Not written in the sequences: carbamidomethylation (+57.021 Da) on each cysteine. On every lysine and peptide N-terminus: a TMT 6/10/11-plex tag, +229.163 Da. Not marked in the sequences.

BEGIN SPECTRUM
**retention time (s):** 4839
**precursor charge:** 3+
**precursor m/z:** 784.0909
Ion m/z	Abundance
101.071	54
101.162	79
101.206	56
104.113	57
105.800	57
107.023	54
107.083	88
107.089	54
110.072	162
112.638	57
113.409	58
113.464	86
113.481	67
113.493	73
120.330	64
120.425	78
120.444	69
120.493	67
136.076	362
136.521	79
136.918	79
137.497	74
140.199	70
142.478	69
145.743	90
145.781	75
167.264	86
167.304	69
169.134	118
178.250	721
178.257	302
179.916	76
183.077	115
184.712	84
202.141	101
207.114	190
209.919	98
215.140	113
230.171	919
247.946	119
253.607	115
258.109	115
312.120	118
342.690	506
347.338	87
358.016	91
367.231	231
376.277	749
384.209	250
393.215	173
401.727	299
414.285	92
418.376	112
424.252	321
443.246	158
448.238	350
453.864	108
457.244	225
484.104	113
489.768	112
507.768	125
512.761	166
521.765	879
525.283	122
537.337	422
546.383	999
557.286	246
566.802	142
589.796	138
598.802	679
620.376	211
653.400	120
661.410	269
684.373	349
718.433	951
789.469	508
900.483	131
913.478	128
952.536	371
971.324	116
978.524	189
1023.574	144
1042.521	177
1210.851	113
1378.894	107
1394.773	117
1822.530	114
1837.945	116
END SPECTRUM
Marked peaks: {"376.277": "y(1)", "546.383": "y(3)", "661.410": "y(4)", "718.433": "y(5)", "789.469": "y(6)", "952.536": "y(7)", "1023.574": "y(8)", "367.231": "b(1)", "424.252": "b(2)", "537.337": "b(3)", "684.373": "b(4)", "342.690": "b(4)^2", "393.215": "b(5)^2", "913.478": "b(6)", "457.244": "b(6)^2", "1042.521": "b(7)", "521.765": "b(7)^2", "557.286": "b(8)^2", "620.376": "b(4)-64", "384.209": "b(5)-18^2", "448.238": "b(6)-18^2", "978.524": "b(7)-64", "512.761": "b(7)-18^2", "598.802": "b(9)-18^2", "215.140": "internal-TL", "258.109": "internal-QE", "101.071": "immonium Q", "110.072": "immonium H", "136.076": "immonium Y", "230.171": "cleaved tag"}
First choice: HGLM(ox)TQEATLAYAGDGLK, probability 99%
Modified residues: oxidation on M4
Formula: C97[13C]8H170N24[15N]2O32S
Calculated mass: 2349.2404 Da
Matched intensity: 63%
Backbone bonds with an ion: 15 of 17
Protein match: Carbon monoxide dehydrogenase (Dhaf_3792, B8FRP8)
Protein's organism: Desulfitobacterium hafniense
Measured neutral mass: 2349.251 Da
Residues the ladder does not order: T9-L10, G16-L17

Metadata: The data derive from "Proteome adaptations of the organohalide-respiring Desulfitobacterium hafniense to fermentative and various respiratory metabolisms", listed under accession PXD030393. The specimen is from Desulfitobacterium hafniense DCB-2. Sample conditions: strain: DCB-2; material: cells; extract: OFF-Gel peptide fraction; fraction: 03. Proteins were subjected to digestion with trypsin. How were the spectra acquired? On Orbitrap Fusion Lumos, using HCD.